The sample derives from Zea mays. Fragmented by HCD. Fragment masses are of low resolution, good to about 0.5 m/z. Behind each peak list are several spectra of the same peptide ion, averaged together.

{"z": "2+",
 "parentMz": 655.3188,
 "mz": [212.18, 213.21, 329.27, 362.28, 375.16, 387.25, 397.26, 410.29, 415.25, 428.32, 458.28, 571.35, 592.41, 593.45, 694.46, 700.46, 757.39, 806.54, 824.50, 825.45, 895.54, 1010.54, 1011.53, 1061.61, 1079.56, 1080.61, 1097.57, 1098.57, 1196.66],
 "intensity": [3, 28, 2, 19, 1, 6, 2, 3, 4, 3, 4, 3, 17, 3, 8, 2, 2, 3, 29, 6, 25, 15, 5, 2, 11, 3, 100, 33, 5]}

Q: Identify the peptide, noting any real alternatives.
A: LVSDAMTTEGSAK
ID confidence: 99%

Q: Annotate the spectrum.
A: 213.21 -> b2; 362.28 -> y4; 387.25 -> a4; 397.26 -> b4-H2O; 415.25 -> b4; 458.28 -> a5; 592.41 -> y6; 593.45 -> y6 iso1; 700.46 -> b7-H2O; 806.54 -> y8-H2O; 824.50 -> y8; 825.45 -> y8 iso1; 895.54 -> y9; 1010.54 -> y10; 1011.53 -> y10 iso1; 1079.56 -> y11-H2O; 1097.57 -> y11; 1098.57 -> y11 iso1; 1196.66 -> y12

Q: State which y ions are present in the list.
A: y4, y6, y8, y9, y10, y11 and y12.

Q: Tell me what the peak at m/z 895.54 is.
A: m/z 895.54 is identified as y9, representing the last 9 residues (AMTTEGSAK), charge 1+.